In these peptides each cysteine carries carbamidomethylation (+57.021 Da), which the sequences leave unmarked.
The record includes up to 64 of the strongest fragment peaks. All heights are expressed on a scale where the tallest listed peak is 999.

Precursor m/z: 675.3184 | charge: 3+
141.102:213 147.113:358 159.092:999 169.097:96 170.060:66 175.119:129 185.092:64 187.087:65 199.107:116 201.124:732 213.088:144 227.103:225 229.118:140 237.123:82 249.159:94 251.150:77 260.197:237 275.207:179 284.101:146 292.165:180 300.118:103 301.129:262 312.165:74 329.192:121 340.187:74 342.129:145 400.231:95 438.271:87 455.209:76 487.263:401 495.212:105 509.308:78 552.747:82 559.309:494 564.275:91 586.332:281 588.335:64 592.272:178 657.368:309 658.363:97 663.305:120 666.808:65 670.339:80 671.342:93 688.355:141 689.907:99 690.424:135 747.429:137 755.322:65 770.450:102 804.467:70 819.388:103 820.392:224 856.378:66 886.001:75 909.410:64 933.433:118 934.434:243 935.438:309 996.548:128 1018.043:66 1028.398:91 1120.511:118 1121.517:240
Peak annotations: [(175.119, "y1 +R"), (329.192, "y3 +PG"), (400.231, "y4 +A"), (487.263, "y5 +S"), (586.332, "y6 +V"), (657.368, "y7 +A"), (770.450, "y8 +L"), (996.548, "y10 +PE"), (1028.398, "b9"), (312.165, "y3-NH3")]
First choice: AFM[+15.9949]EEFGAEPELAVSAPGR
Probability correct: 90%
Molecular formula: C89H134N22O30S
Error: -1.1 ppm
Explained intensity: 16%
Protein's organism: Rattus norvegicus
Neutral mass: 2022.933 Da
Order not fixed by the main ion series: A1-E9, P10-E11, P17-G18

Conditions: The sample derives from Rattus norvegicus. Sample details: strain: Sprague-Dawley; material: liver; treatment: none (standard diet alone); dose: 0 mg/kg body weight; medium: standard diet; time: 12 weeks. Protein digestion was performed with trypsin. The peptide ions were fragmented by HCD; the mass spectrometer was Q Exactive.